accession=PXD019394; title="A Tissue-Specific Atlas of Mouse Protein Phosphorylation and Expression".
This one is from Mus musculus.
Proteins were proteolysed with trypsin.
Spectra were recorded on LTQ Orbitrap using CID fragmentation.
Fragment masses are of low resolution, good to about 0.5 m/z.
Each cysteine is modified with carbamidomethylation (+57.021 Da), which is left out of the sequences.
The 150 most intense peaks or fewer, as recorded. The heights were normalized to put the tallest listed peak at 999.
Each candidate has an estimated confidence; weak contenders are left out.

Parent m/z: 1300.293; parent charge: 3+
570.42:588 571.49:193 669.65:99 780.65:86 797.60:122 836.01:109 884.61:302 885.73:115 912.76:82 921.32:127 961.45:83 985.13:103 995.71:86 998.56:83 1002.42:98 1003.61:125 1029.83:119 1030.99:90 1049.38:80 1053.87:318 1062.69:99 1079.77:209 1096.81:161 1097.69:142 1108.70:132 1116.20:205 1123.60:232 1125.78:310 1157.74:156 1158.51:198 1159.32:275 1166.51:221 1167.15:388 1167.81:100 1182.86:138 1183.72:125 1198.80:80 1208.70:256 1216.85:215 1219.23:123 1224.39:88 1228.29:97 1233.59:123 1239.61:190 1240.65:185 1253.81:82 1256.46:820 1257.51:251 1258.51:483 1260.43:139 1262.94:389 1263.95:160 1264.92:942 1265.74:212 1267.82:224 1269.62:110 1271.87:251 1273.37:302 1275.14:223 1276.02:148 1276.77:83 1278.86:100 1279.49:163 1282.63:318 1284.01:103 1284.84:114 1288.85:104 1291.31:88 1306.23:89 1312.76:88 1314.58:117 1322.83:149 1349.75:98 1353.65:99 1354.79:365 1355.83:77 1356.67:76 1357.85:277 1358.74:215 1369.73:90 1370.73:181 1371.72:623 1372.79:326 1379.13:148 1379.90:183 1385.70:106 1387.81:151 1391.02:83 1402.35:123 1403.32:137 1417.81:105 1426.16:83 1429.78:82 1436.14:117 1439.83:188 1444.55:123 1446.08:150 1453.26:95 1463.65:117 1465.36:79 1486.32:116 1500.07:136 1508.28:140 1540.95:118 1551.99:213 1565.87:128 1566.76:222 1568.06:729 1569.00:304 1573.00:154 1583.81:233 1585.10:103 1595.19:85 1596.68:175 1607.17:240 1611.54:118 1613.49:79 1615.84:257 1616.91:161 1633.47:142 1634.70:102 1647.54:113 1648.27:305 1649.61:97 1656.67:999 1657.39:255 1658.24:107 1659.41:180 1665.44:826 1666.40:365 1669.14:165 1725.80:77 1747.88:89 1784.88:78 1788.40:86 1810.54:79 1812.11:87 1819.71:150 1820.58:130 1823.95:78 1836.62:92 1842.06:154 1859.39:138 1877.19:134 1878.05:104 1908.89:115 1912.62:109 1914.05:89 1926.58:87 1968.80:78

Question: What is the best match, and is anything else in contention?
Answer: QTRPVQSWLCDPDAM(+15.99)EQGDTPLTMLQSQVPNIVK
Match probability: 0.99

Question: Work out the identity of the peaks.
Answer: 570.42: y5, 669.65: y6, 797.60: y7, 884.61: y8, 1125.78: y10, 1357.85: y12, 1568.06: y14, 1669.14: y15, 921.32: y17(2+), 985.13: y18(2+), 1264.92: y23(2+), 1402.35: y25(2+), 1659.41: y29(2+), 1371.72: b11, 1583.81: b13, 1116.20: b19(2+), 1166.51: b20(2+), 1271.87: b22(2+), 1387.81: b24(2+), 1508.28: b26(2+), 1615.84: b28(2+), 1665.44: b29(2+), 1108.70: y10-NH3, 1823.95: y17-NH3, 1566.76: b13-NH3, 1784.88: b15-NH3, 1551.99: y27(2+) or b27(2+), 1877.19: b33(2+) or y33-H2O(2+), 571.49: y5 M+1, 885.73: y8 M+1, 1358.74: y12 M+1, 1372.79: b11 M+1, 1569.00: y14 M+1

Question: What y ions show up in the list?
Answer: y5, y6, y7, y8, y10, y12, y14, y15, y17, y18, y23, y25 and y29.

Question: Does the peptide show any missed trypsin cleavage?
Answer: No missed cleavages.

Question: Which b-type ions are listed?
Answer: b11, b13, b19, b20, b22, b24, b26, b28 and b29.